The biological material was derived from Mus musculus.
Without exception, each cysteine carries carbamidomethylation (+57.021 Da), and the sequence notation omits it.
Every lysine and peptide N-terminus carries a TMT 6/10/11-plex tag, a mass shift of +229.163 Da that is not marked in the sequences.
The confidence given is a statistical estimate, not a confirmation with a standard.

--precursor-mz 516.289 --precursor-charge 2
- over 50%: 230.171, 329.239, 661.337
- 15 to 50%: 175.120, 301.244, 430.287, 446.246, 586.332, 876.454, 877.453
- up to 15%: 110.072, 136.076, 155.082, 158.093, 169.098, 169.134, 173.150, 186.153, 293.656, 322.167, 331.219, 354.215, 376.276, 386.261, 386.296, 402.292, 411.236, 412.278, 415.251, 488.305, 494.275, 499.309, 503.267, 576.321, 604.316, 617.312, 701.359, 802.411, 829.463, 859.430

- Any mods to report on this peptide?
  Yes, list deamidation on N2.

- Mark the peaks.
  - y1 +R, 175.120
- y6, 586.332
- y7 +N(+0.98), 701.359
- b1 +T, 331.219
- b2 +N(+0.98), 446.246
- b3 +G, 503.267
- b4 +T, 604.316
- b5 +G, 661.337
- y1-17, 158.093
- y3-17, 354.215
- y4-17, 411.236
- a4, 576.321
- cleaved tag, 230.171

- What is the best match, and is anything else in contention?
  TN(+0.98)GTGPVR
Est. probability: 0.99
Close rivals: none found

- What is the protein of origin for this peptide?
  Neural cell adhesion molecule L1 (L1cam, P11627), residues 1106 to 1113.

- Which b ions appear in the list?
  b1, b2, b3, b4 and b5.

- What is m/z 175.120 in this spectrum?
  The ion y1 gives the peak at m/z 175.120; it corresponds to the last residue (R), charge 1+.